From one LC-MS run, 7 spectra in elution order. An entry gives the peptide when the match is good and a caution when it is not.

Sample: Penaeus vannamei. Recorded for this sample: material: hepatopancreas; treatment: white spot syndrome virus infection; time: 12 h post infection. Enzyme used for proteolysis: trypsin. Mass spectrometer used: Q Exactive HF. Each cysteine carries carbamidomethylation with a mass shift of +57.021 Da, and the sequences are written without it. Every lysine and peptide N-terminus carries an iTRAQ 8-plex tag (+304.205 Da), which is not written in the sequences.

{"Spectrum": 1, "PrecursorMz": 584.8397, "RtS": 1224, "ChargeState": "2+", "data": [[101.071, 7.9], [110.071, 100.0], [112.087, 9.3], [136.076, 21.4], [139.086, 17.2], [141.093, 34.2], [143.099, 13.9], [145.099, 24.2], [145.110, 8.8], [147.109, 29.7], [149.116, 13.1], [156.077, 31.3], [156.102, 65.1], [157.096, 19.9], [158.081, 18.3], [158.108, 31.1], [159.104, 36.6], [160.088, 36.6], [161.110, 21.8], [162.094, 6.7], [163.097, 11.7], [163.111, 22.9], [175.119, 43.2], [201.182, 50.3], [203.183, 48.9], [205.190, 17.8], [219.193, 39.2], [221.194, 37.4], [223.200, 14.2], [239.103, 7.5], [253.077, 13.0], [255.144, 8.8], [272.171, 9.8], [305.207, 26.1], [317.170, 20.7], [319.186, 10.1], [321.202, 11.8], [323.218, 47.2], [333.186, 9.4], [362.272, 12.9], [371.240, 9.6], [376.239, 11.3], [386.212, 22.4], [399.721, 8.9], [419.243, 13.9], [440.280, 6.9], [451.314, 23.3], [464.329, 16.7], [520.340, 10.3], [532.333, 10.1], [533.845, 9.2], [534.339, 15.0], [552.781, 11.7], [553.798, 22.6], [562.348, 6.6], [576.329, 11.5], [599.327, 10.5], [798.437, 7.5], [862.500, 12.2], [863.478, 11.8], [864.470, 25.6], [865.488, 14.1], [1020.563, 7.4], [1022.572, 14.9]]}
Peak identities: none
Possible identities: unidentified

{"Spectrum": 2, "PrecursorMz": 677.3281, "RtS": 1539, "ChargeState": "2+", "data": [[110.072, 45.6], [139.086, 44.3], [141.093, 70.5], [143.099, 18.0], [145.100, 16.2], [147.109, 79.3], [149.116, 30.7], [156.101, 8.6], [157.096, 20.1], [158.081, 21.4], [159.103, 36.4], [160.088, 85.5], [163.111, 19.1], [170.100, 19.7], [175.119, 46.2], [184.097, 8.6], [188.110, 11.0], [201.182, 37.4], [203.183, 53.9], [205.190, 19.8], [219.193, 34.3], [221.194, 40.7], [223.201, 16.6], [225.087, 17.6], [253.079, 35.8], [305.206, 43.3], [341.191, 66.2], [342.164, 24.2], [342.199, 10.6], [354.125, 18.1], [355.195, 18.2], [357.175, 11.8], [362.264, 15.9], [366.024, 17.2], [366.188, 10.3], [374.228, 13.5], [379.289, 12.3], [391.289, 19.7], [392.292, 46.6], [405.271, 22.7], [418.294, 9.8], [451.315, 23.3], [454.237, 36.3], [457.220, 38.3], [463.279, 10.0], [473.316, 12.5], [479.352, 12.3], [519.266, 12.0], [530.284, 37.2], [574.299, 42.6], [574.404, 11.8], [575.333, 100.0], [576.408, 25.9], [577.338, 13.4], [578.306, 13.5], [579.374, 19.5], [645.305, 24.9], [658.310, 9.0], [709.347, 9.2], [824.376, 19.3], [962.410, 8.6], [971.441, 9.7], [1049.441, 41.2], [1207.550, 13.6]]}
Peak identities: 175.119 y1 | 110.072 immonium H | 530.284 y4 | 645.305 y5 | 824.376 b5 | 366.188 y3-NH3 | 463.279 b2 | 971.441 b6 | 709.347 b4 | 962.410 y8
Possible identities:
#1 SAMDDFHAR | probable, 85%
Modified residues: only the fixed ones
Specificity: one end was not made by the enzyme

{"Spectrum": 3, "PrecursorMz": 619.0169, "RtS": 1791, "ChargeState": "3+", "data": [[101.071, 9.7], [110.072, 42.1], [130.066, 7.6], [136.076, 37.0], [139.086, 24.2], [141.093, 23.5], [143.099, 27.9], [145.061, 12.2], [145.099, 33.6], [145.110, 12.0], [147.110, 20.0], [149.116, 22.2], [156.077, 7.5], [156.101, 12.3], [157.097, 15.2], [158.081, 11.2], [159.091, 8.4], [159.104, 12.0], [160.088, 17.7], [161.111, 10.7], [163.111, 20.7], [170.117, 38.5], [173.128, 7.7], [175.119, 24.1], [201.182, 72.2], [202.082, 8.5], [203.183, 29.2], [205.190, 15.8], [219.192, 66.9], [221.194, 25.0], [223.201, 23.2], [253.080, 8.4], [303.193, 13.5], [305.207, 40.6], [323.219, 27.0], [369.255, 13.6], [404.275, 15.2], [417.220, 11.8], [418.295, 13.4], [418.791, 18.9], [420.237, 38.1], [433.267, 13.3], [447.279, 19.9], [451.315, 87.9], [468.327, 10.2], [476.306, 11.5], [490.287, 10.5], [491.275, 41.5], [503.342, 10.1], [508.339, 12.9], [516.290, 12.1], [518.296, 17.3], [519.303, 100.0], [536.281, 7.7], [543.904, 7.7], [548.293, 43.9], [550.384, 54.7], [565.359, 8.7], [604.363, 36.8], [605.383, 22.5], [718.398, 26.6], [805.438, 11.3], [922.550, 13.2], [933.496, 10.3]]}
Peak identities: 451.315 y1 | 550.384 y2 | 491.275 b2 | 420.237 b1 | 604.363 b3 | 718.398 b4 | 922.550 y6 | 805.438 b5 | 933.496 b6 | 101.071 immonium Q
Possible identities:
#1 DALNSQN[+0.9840]GSIVK | probable, 90%
Modified residues: deamidation on N7
Source protein: Putative facilitated trehalose transporter Tret1-like isoform X2 (C7M84_020561, A0A3R7LSB4)
Species: Penaeus vannamei

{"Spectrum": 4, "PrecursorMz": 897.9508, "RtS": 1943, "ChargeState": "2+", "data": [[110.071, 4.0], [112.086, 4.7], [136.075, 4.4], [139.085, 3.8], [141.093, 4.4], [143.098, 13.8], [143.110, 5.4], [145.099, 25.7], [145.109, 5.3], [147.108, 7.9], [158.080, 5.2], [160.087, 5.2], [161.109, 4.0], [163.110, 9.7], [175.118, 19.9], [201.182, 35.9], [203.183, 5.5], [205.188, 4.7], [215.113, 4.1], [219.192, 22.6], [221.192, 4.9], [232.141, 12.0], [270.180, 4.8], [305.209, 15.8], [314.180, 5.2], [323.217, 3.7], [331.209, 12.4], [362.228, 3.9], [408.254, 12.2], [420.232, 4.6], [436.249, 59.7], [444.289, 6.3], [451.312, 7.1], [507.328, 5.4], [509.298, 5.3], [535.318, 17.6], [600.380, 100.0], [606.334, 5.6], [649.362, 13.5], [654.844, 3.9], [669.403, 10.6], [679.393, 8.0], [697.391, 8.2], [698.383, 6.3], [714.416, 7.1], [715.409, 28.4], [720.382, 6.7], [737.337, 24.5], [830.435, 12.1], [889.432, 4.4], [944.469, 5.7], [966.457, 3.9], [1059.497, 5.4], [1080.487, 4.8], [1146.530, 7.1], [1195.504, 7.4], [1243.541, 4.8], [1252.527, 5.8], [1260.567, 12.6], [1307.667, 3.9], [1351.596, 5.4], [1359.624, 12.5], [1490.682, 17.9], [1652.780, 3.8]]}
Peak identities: 600.380 y6 | 436.249 b1 | 715.409 y7 | 175.118 y1 | 535.318 b2 | 305.209 cleaved tag | 649.362 b3 | 1260.567 y12 | 1359.624 y13 | 331.209 y3 | 408.254 a1 | 830.435 y8 | 232.141 y2 | 1195.504 b8 | 1146.530 y11 | 444.289 y4 | 698.383 y7-NH3 | 1252.527 b9 | 507.328 a2 | 1059.497 y10 | 1351.596 b10 | 314.180 y3-NH3 | 1080.487 b7 | 1243.541 y12-NH3 | 270.180 internal GVI | 112.086 immonium R-NH3 | 889.432 precursor-NH3 2+ | 215.113 y2-NH3
Possible identities:
#1 MVNSNDDN[+0.9840]GVIVGR | confident, 99%
Modified residues: deamidation on N8

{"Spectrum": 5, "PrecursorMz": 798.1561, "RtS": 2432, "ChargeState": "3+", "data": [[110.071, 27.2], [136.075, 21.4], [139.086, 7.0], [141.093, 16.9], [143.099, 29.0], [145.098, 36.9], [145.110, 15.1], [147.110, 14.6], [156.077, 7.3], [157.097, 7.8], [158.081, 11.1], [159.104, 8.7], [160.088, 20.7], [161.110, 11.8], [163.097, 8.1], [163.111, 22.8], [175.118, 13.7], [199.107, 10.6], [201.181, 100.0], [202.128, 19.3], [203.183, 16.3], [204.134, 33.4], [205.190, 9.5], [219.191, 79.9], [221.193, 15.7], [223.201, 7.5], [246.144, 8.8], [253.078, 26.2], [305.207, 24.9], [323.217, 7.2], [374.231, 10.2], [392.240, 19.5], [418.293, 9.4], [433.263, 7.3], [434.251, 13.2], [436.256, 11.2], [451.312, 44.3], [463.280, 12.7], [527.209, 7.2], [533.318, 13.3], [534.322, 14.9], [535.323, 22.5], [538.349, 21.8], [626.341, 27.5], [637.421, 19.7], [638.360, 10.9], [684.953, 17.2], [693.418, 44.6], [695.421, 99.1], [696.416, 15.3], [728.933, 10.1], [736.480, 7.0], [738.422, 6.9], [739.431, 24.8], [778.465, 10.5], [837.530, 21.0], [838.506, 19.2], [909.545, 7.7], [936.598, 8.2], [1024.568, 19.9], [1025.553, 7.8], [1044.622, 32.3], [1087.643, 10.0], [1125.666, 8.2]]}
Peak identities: 451.312 y1 | 626.341 b3 | 739.431 b4 | 538.349 y2 | 136.075 immonium Y | 837.530 y5 | 1024.568 b7 | 637.421 y3 | 392.240 b1 | 838.506 b5 | 684.953 y7 2+ | 463.280 b2 | 778.465 b9 2+ | 728.933 b8 2+ | 936.598 y6 | 909.545 b6 | 736.480 y4
Possible identities:
#1 SAYLVADKVTVVSK | confident, 99%
Modified residues: only the fixed ones
Specificity: one end was not made by the enzyme

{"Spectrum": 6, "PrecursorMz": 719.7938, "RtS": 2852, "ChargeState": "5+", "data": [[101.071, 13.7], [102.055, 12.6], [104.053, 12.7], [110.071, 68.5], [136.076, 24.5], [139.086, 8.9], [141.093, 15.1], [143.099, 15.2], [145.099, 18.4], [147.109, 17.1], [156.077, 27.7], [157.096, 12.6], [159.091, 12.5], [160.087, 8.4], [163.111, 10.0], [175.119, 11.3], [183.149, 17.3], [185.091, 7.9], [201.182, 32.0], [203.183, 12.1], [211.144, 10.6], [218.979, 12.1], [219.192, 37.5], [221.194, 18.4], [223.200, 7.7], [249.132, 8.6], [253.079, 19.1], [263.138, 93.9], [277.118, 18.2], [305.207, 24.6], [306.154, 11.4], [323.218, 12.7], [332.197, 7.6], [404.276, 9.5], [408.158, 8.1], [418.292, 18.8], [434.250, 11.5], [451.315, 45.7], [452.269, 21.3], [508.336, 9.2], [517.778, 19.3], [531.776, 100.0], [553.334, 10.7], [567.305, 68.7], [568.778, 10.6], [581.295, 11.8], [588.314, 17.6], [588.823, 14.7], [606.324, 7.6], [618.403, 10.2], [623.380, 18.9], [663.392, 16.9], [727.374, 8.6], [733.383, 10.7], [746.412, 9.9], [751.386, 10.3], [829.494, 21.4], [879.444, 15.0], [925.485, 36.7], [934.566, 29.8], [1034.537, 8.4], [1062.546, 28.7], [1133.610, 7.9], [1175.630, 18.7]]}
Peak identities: 567.305 b2 | 110.071 immonium H | 934.566 y12 2+ | 156.077 y1 | 829.494 y10 2+ | 623.380 y12 3+ | 879.444 b5 | 101.071 immonium Q | 104.053 immonium M | 102.055 immonium E | 581.295 y6 | 733.383 b4-H2O | 553.334 y10 3+ | 751.386 b4 | 408.158 internal MFE
Possible identities:
#1 FDPSQQEAMFELPLPDKKPGTVAH | likely, 80%

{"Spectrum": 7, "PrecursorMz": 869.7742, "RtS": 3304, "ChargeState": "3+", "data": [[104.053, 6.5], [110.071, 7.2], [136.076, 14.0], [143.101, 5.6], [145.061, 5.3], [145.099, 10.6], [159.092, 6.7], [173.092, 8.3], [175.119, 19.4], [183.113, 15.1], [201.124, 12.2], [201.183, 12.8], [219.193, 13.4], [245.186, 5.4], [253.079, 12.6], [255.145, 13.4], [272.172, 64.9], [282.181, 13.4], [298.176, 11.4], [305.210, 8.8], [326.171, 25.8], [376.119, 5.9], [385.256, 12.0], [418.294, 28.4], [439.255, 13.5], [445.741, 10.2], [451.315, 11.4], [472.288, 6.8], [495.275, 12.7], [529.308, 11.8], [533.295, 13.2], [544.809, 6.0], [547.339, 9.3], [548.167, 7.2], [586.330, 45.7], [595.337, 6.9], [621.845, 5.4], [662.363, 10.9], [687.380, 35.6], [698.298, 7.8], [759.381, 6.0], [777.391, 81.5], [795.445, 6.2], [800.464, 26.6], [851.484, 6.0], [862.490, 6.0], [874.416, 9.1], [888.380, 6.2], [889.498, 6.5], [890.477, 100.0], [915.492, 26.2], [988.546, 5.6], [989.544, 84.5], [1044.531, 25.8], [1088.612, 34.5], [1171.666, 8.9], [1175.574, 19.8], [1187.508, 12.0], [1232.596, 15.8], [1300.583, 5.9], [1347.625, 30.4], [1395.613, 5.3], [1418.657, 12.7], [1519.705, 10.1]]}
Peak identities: 890.477 b5 | 989.544 b6 | 777.391 b4 | 272.172 y2 | 586.330 y6 | 687.380 y7 | 1088.612 b7 | 1347.625 y13 | 418.294 b1 | 800.464 y8 | 915.492 y9 | 1044.531 y10 | 1175.574 y11 | 175.119 y1 | 1232.596 y12 | 183.113 internal VT-H2O | 255.145 y2-NH3 | 1418.657 y14 | 201.124 internal VT | 385.256 y3 | 529.308 y5 | 298.176 internal SIP | 662.363 b3 | 145.099 internal TA-CO | 1519.705 y15 | 547.339 b2 | 305.210 cleaved tag | 173.092 internal TA | 472.288 y4 | 104.053 immonium M | 759.381 b4-H2O | 376.119 internal MED | 145.061 internal GS
Possible identities:
#1 IEDDIVVTAN[+0.9840]GMEDLTGGSIPR | probable, 90%
Modified residues: deamidation on N10
Source protein: Peptidase M24 domain-containing protein (C7M84_016421, A0A423SMZ4)
Species: Penaeus vannamei